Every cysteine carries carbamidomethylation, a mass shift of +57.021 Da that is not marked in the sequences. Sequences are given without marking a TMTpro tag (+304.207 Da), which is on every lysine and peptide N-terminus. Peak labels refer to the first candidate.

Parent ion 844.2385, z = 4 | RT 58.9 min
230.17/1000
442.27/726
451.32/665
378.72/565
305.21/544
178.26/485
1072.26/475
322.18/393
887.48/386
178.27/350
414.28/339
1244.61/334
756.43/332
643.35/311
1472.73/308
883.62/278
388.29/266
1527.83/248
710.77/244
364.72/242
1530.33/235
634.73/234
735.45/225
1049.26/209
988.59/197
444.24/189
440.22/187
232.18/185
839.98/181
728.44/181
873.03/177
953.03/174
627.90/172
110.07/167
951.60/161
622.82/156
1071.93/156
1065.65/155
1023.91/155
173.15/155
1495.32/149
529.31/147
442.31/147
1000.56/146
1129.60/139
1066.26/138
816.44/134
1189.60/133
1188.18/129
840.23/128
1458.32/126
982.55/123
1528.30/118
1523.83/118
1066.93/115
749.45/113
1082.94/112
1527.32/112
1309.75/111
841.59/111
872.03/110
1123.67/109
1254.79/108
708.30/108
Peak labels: y1 (451.32), y2 (883.62), y2^2+ (442.31), y5 (1254.79), y5^2+ (627.90), y7^2+ (735.45), y8^2+ (951.60), y8^3+ (634.73), y10^2+ (1065.65), y10^3+ (710.77), y14^2+ (1309.75), b1 (442.27), b2 (529.31), b3 (643.35), b3^2+ (322.18), b4 (756.43), b4^2+ (378.72), b5 (887.48), b5^2+ (444.24), b6 (1000.56), b7 (1129.60), b8^2+ (622.82), b10 (1472.73), b11^2+ (953.03), y17-NH3^2+ (1458.32), b6-H2O (982.55), a1 (414.28), a4 (728.44), prec-NH3^4+ (839.98), immonium H (110.07), cleaved tag (305.21), prec-NH3^4+ isotope (840.23)
Ranking:
- HSNLMLEDLDKSQEEIKK (prob. 0.99)
Mods: only the fixed ones; Elemental formula: C123[13C]28H253N29[15N]8O45S; Calculated mass: 3372.9069 Da; Precursor mass error: +5.3 ppm; Share of listed intensity explained: 55%; Bonds covered: 13 of 17; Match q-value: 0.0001; Protein's organism: Mus musculus

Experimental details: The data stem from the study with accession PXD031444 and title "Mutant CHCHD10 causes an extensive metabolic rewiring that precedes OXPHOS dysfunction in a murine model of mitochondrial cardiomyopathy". The sample originates from Mus musculus. The sample was digested using trypsin. Which instrument and fragmentation? Orbitrap Fusion Lumos and HCD.